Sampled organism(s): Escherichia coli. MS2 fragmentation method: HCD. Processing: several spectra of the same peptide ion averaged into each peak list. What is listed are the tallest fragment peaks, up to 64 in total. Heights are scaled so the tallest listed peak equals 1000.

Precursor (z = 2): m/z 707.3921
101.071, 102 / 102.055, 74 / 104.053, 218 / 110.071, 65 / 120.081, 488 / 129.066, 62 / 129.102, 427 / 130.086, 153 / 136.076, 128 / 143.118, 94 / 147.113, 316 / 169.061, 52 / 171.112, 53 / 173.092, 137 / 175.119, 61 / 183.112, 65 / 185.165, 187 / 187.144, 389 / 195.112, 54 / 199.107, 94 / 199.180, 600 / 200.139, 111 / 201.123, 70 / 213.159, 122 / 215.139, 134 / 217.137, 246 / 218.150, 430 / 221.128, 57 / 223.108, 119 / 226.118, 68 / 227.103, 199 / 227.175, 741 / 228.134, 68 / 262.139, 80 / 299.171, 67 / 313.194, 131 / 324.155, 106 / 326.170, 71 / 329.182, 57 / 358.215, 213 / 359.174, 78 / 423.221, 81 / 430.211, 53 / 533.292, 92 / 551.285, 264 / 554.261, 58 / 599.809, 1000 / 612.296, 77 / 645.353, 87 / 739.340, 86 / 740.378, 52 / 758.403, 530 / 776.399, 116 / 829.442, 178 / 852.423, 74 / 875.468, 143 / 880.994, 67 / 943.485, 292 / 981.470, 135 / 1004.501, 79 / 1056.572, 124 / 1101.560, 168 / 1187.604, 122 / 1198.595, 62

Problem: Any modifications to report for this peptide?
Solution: No, none to report.

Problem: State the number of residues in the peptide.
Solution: Residue count: 13.

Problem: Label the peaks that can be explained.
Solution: y_1 +K = 147.113, y_2 +D = 262.139, y_5 +GTI = 533.292, y_7 +PQ = 758.403, y_8 +A = 829.442, y_9 +N = 943.485, y_10 +L = 1056.572, y_11 +M = 1187.604, b_2 +LL = 227.175, b_3 +M = 358.215, y_1-H2O = 129.102, y_1-NH3 = 130.086, a_2 = 199.180, internal LNA = 299.171, internal MLN = 359.174, internal MLNA = 430.211, internal PQGTID = 612.296, imm. Q = 101.071, imm. M = 104.053

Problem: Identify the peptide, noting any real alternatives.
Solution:
#1 LLMLNAPQGTIDK: almost certain, 99%

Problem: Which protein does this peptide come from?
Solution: RCS-specific HTH-type transcriptional activator RclR (rclR, P77379), residues 7 to 19.

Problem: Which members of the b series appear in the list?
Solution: b2 and b3.

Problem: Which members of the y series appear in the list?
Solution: y1, y2, y5, y7, y8, y9, y10 and y11.